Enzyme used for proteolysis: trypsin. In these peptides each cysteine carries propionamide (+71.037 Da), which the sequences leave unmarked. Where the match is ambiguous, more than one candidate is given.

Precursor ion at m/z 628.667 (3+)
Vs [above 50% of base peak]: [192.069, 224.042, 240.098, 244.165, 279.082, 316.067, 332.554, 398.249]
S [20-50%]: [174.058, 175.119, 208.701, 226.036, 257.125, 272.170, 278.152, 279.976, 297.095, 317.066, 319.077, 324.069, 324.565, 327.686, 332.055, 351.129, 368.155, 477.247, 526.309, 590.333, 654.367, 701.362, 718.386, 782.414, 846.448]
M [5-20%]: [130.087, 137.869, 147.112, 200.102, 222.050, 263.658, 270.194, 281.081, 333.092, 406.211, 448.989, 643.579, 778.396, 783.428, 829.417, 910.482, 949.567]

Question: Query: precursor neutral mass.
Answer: 1882.979 Da. Working: subtract the proton mass 1.00728 from the m/z, then multiply by 3.

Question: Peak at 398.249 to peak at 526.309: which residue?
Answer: The match is glutamine (Q): gap 128.060, residue mass 128.059.

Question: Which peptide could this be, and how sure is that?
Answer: RLQQQQQQQQLAQMK, almost certain, 99%

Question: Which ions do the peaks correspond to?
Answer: 147.112 [y1]; 278.152 [y2]; 406.211 [y3]; 477.247 [y4]; 590.333 [y5]; 718.386 [y6]; 846.448 [y7]; 270.194 [b2]; 398.249 [b3]; 526.309 [b4]; 263.658 [b4++]; 654.367 [b5]; 327.686 [b5++]; 910.482 [b7]; 130.087 [y1-NH3]; 701.362 [y6-NH3]; 829.417 [y7-NH3]

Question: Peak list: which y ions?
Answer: y1, y2, y3, y4, y5, y6 and y7.

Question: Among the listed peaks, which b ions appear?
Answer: b2, b3, b4, b5 and b7.